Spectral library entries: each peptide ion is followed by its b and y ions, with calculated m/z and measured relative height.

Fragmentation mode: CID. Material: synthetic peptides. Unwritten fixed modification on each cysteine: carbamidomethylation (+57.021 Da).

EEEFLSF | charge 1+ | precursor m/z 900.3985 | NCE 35
259.092	30	b2
366.202	30	y3
388.135	130	b3
513.271	60	y4
535.203	80	b4
642.313	70	y5
648.288	999	b5
735.320	969	b6
771.356	70	y6

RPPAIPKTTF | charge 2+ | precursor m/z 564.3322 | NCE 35
166.086	30	y1
254.161	20	b2
267.134	120	y2
268.171	20	b5^2
297.168	10	y5^2
316.698	20	b6^2
368.182	40	y3
380.745	30	b7^2
422.251	180	b4
431.269	210	b8^2
437.755	10	y8^2
481.793	230	b9^2
486.282	40	y9^2
496.277	20	y4
535.335	999	b5
593.329	320	y5
632.388	20	b6
706.413	10	y6
760.483	649	b7
861.531	160	b8
874.503	20	y8
962.578	20	b9
971.556	80	y9

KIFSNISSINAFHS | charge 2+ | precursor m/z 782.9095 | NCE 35
243.109	30	y2
389.255	40	b3
390.177	30	y3
461.214	20	y4
552.806	20	b10^2
575.257	40	y5
588.786	110	y11^2
590.330	30	b5
661.859	20	b12^2
662.320	10	y12^2
688.341	30	y6
703.414	40	b6
718.862	110	y13^2
730.388	999	b13^2
775.373	20	y7
862.405	70	y8
877.478	20	b8
975.489	20	y9
990.562	30	b9
1089.532	20	y10
1104.605	20	b10
1175.642	230	b11
1176.564	180	y11
1322.710	160	b12
1323.633	120	y12
1436.717	40	y13

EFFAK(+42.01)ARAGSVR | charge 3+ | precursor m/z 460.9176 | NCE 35
175.119	20	y1
245.143	20	y5^2
277.118	40	b2
323.193	170	y6^2
358.712	999	y7^2
361.219	10	y3
368.687	420	b6^2
418.241	70	y4
424.187	20	b3
443.764	549	y8^2
446.737	10	b7^2
479.283	500	y9^2
489.278	120	y5
495.224	20	b4
552.817	270	y10^2
626.352	20	y11^2
645.379	10	y6

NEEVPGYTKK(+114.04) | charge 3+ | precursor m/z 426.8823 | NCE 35
244.093	260	b2
245.653	90	y3^2
327.184	100	y4^2
355.695	50	y5^2
373.135	90	b3
389.251	180	y2
404.222	999	y6^2
453.756	310	y7^2
472.204	160	b4
490.298	290	y3
509.746	120	b9^2
518.277	270	y8^2
582.798	270	y9^2
626.278	140	b6
653.362	40	y4
710.383	50	y5
789.341	50	b7
807.436	80	y6

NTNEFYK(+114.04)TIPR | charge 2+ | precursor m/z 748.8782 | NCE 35
216.098	30	b2
272.172	999	y2
330.141	40	b3
385.256	410	y3
446.256	20	y6^2
459.183	210	b4
486.303	819	y4
519.790	40	y7^2
556.754	20	b8^2
584.311	60	y8^2
606.252	120	b5
613.296	50	b9^2
641.333	549	y9^2
661.822	10	b10^2
691.857	979	y10^2
728.441	579	y5
769.315	120	b6
891.505	789	y6
1011.453	330	b7
1038.573	699	y7
1112.501	210	b8
1167.616	230	y8
1225.585	639	b9
1281.659	180	y9
1322.638	30	b10

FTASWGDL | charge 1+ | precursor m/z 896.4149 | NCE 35
304.150	10	y3
320.160	10	b3
407.193	70	b4
490.230	490	y4
577.262	440	y5
593.272	310	b5
648.299	370	y6
650.293	140	b6
749.346	30	y7
765.320	999	b7

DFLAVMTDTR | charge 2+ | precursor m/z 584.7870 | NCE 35
175.119	10	y1
263.103	220	b2
276.167	110	y2
376.187	380	b3
391.194	240	y3
447.224	579	b4
453.739	100	y8^2
492.241	360	y4
527.273	20	y9^2
546.292	789	b5
623.282	999	y5
677.333	270	b6
722.350	729	y6
778.380	200	b7
793.387	519	y7
893.407	80	b8
906.471	220	y8
994.455	30	b9

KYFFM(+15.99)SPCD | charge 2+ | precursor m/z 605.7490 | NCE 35
292.166	120	b2
293.655	20	b4^2
294.075	190	y2
367.173	30	b5^2
391.128	649	y3
410.689	30	b6^2
439.234	390	b3
459.215	90	b7^2
478.160	909	y4
539.230	839	b8^2
586.302	559	b4
625.196	270	y5
733.338	999	b5
772.264	460	y6
820.370	749	b6
917.423	150	b7
919.332	220	y7
1077.453	90	b8
1082.396	140	y8

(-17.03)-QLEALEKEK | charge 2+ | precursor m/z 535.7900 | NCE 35
225.123	320	b2
267.150	10	y4^2
276.155	330	y2
323.692	40	y5^2
354.166	619	b3
359.211	350	y6^2
398.216	50	b7^2
404.250	599	y3
423.732	250	y7^2
425.203	999	b4
462.737	60	b8^2
480.274	130	y8^2
538.287	20	b5
646.377	809	y5
667.330	120	b6
717.414	709	y6
795.425	70	b7
846.457	100	y7
924.467	380	b8

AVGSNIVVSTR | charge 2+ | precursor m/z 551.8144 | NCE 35
171.113	30	b2
175.119	60	y1
228.134	20	b3
276.167	30	y2
315.166	20	b4
363.199	170	y3
394.735	20	y7^2
429.209	20	b5
438.251	20	y8^2
462.267	150	y4
466.762	60	y9^2
516.296	80	y10^2
542.293	999	b6
561.336	230	y5
641.362	110	b7
674.420	70	y6
740.430	80	b8
788.462	60	y7
827.462	20	b9
875.495	20	y8
928.510	30	b10
932.516	210	y9

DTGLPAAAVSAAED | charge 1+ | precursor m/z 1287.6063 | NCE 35
492.194	10	y5
591.262	60	y6
626.314	20	b7
662.299	60	y7
697.352	220	b8
733.336	20	y8
796.420	350	b9
883.452	210	b10
954.489	300	b11
1025.526	410	b12
1154.569	999	b13
1172.579	130	y13

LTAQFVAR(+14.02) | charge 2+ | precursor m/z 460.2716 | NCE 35
189.135	70	y1
215.139	330	b2
260.172	160	y2
286.176	20	b3
317.687	40	y5^2
353.206	230	y6^2
359.240	270	y3
403.730	100	y7^2
414.235	180	b4
506.309	549	y4
561.303	80	b5
634.367	300	y5
660.372	50	b6
705.404	999	y6
731.409	40	b7
806.452	120	y7